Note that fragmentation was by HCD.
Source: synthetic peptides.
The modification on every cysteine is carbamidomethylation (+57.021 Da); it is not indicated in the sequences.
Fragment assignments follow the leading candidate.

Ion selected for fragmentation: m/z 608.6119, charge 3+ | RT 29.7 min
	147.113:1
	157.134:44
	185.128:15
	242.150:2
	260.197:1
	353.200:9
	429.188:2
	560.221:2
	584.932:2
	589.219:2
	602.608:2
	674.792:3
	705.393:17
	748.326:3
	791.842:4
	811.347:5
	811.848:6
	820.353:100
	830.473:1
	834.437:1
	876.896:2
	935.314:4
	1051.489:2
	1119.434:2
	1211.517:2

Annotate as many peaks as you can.
820.353 y14++, 157.134 a2, 705.393 y6, 185.128 b2, 353.200 y6++, 811.848 y14-H2O++ 13C, 811.347 y14-H2O++, 791.842 y13++, 674.792 y11++, 748.326 y12++, 876.896 y15++, 560.221 b10++, 1119.434 b10, 584.932 y15+++, 429.188 int GSFH, 602.608 p-H2O+++, 1211.517 y10, 242.150 b3, 1051.489 y9, 147.113 y1, 834.437 y7, 260.197 y2

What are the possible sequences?
AIGSFHCGCEPGYQLK
Chance of being right: 99%